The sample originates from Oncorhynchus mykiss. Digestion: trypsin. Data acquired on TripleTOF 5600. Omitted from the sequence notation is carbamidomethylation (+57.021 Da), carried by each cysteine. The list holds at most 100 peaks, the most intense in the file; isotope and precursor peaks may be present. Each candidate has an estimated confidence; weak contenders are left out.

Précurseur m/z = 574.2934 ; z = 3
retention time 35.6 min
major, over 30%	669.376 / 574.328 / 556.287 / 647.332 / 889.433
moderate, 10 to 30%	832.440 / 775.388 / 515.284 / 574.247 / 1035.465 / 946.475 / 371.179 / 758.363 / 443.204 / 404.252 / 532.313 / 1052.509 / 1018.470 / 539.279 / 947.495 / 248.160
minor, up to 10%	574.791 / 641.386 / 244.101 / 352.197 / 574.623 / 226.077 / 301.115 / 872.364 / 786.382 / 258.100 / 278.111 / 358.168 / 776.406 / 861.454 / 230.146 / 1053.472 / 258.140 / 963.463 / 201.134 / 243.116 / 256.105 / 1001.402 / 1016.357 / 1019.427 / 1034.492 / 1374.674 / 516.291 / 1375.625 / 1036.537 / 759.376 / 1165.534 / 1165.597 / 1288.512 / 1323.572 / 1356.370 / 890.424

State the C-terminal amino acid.
Lysine, K.

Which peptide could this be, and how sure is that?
{"KGPCIIYNQDQGVTK": "99%"}

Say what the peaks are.
230.146 -> y2-H2O, 248.160 -> y2, 258.140 -> y5-NH3^2+, 278.111 -> internal-YN, 301.115 -> internal-DQG, 404.252 -> y4, 443.204 -> b4, 515.284 -> y5-NH3, 516.291 -> y5-NH3 isotope, 532.313 -> y5, 556.287 -> b5, 647.332 -> y6, 669.376 -> b6, 758.363 -> y7-NH3, 759.376 -> y13-H2O^2+, 775.388 -> y7, 832.440 -> b7, 889.433 -> y8, 946.475 -> b8, 1034.492 -> y9-H2O, 1035.465 -> y9-NH3, 1052.509 -> y9, 1165.597 -> y10, 1374.674 -> b12

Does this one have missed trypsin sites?
After K1; 1 in total.

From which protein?
Large ribosomal subunit protein uL4 C-terminal domain-containing protein (GSONMT00043664001, A0A060YE83), residues 228 to 242; it is shared, with other genes numbering 5.